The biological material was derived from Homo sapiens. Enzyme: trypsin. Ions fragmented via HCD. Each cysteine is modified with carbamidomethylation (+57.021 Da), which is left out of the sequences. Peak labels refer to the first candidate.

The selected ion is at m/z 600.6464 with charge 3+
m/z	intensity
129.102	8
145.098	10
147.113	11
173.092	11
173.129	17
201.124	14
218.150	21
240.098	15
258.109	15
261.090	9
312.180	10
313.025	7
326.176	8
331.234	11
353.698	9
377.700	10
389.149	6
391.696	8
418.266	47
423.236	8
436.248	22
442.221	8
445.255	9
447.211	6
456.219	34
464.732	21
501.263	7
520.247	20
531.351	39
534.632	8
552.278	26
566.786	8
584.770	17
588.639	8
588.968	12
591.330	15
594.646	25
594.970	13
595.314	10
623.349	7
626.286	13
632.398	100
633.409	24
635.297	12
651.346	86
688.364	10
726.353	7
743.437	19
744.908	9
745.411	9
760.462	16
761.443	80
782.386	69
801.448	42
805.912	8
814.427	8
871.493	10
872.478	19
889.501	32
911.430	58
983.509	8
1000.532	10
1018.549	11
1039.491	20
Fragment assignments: y1 at 147.113, y2 at 218.150, y3 at 331.234, y4 at 418.266, y5 at 531.351, y6 at 632.398, y7 at 761.443, y8 at 889.501, y8^2 at 445.255, y9 at 1018.549, y14^2 at 814.427, b2 at 173.092, b4 at 423.236, b5 at 552.278, b6 at 651.346, b6^2 at 326.176, b7 at 782.386, b7^2 at 391.696, b8 at 911.430, b8^2 at 456.219, b9 at 1039.491, b9^2 at 520.247, b10^2 at 584.770, b11^2 at 635.297, y1-H2O at 129.102, y2-NH3 at 201.124, y7-H2O at 743.437, y8-H2O at 871.493, y8-NH3 at 872.478, y8-H2O^2 at 436.248, y9-H2O at 1000.532, y9-NH3^2 at 501.263, y10-NH3^2 at 566.786, y14-NH3^2 at 805.912, b8-H2O^2 at 447.211, b11-H2O^2 at 626.286, b13-H2O^2 at 726.353, a2 at 145.098, a6 at 623.349, parent-H2O^3 at 594.646, parent-NH3^3 at 594.970, int. EQ-H2O at 240.098, int. EQ at 258.109, int. ME at 261.090, int. MEQ at 389.149
Call: TAIHEVMEQQ(deam)TISIAK
P(correct): 0.98
Next best: none in contention
Modified residues: deamidation on Q10 | Molecular formula: C77H130N20O27S | Bonds covered: 13 of 15 | Species: Homo sapiens | Precursor neutral mass: 1798.917 Da